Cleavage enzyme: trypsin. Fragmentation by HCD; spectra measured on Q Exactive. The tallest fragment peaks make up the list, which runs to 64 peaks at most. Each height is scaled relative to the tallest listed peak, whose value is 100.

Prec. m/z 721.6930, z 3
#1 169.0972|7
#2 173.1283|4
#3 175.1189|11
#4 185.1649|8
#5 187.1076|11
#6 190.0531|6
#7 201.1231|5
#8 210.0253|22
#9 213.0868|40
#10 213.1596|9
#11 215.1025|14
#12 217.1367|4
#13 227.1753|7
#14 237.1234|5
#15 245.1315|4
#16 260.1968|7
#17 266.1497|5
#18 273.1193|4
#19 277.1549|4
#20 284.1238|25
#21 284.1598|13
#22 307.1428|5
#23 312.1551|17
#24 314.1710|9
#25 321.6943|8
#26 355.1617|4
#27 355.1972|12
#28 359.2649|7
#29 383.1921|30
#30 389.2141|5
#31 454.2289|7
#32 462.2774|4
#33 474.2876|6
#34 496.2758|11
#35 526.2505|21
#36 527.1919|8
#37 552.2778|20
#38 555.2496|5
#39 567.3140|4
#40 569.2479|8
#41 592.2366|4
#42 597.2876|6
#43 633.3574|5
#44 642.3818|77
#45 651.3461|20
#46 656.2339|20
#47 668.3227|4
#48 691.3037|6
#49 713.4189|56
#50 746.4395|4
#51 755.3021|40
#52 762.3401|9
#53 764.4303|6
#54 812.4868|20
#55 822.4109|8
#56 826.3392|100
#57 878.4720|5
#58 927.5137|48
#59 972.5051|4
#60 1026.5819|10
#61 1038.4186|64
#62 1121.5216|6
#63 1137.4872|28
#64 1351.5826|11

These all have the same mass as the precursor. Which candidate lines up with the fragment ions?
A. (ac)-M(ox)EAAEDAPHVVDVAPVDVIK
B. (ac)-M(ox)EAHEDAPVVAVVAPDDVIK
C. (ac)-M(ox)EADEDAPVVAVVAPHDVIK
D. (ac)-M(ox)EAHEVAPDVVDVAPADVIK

Option: D; peptide: (ac)-M(ox)EAHEVAPDVVDVAPADVIK. A count of matched b and y ions gives 4 for A, 10 for B, 4 for C and 18 for D.

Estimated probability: 98%
Fragment annotation:
- int(AP), 169.10
- int(VI-CO), 185.16
- int(DV-CO), 187.11
- b(1), 190.05
- int(PD), 213.09
- int(VI), 213.16
- int(DV), 215.10
- y(2), 260.20
- int(APD), 284.12
- int(PDV), 312.16
- int(DVV), 314.17
- y(6)++, 321.69
- int(APAD), 355.16
- y(3), 359.26
- int(VAPD), 383.19
- y(4), 474.29
- int(PADVI), 496.28
- int(PDVVD), 526.25
- b(4), 527.19
- b(10)++, 569.25
- b(5)-CH4SO, 592.24
- y(6), 642.38
- b(5), 656.23
- b(6)-CH4SO, 691.30
- y(7), 713.42
- b(6), 755.30
- b(7)-CH4SO, 762.34
- y(8), 812.49
- b(7), 826.34
- y(17)-H2O++, 878.47
- y(9), 927.51
- y(10), 1026.58
- b(9), 1038.42
- b(10), 1137.49
- b(12), 1351.58
Likely also present: SGQLIHADPSDYNLVYVDR (3+, m/z 721.36): y(1) 175.12, b(3) 273.12, y(3) 389.21, y(4) 552.28, y(5) 651.35, y(6) 764.43, b(8) 822.41, b(11) 1121.52